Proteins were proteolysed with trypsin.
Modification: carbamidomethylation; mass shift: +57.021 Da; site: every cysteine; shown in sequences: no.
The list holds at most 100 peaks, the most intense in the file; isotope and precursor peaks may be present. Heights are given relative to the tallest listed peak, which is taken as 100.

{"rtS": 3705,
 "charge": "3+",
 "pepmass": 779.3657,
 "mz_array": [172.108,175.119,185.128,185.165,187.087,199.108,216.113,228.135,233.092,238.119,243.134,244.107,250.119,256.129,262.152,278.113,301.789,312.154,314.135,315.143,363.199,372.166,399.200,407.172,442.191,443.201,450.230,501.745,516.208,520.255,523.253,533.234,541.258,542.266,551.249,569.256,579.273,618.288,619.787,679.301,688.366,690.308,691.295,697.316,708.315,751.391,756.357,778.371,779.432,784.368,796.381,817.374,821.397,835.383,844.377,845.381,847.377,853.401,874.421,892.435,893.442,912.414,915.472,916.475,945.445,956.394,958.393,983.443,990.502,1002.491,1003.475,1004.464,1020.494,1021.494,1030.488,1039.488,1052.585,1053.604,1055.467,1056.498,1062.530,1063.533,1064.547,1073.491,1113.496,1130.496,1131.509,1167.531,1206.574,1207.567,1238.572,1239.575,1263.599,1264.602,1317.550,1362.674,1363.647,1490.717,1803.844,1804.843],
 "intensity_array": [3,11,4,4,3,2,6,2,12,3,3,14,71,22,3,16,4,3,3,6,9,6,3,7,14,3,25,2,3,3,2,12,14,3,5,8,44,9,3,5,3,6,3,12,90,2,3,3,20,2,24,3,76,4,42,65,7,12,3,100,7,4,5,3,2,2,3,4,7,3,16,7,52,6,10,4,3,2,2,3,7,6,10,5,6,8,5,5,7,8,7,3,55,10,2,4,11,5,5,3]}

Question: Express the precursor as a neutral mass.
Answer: A neutral mass of 2335.075 Da follows from (m/z − 1.00728) × 3.

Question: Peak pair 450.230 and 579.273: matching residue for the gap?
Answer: The spacing of 129.043 matches glutamate (E), whose residue mass is 129.043.

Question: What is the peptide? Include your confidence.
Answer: NYPGTPSEQVGWQAIEESTSR 99%

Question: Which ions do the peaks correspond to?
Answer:
892.435,y8
708.315,y6
821.397,y7
250.119,a2
845.381,y15-17^2
1263.599,y11
1020.494,y9
579.273,y5
450.230,y4
256.129,int PGT
1003.475,y9-17
278.113,b2
442.191,int PSEQ
541.258,int PSEQV
244.107,int GW
533.234,b5
175.119,y1
1264.602,y11 iso1
363.199,y3
1207.567,y10 iso1
569.256,int PGTPSE
1206.574,y10
893.442,y8 iso1
315.143,int WQ
372.166,int GWQ
216.113,int GW-28
690.308,y6-18
1021.494,y9 iso1
1073.491,b10
1490.717,y13
1803.844,y16
185.128,int AI
1362.674,y12
1804.843,y16 iso1
874.421,y8-18
443.201,int GWQA
542.266,int PSEQV iso1
262.152,y2
691.295,y6-17
243.134,int IE
238.119,int PGT-18
1002.491,y9-18
314.135,int PSE
516.208,b5-17
1055.467,b10-18
228.135,int QV
199.108,int TP
501.745,y9-18^2

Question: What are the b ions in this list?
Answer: b2, b5 and b10.

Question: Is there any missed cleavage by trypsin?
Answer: No missed cleavages.

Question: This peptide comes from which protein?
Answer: Altered inheritance of mitochondria protein 21 (SMACR_03393, A0A8S8ZTY2), residues 303 to 323.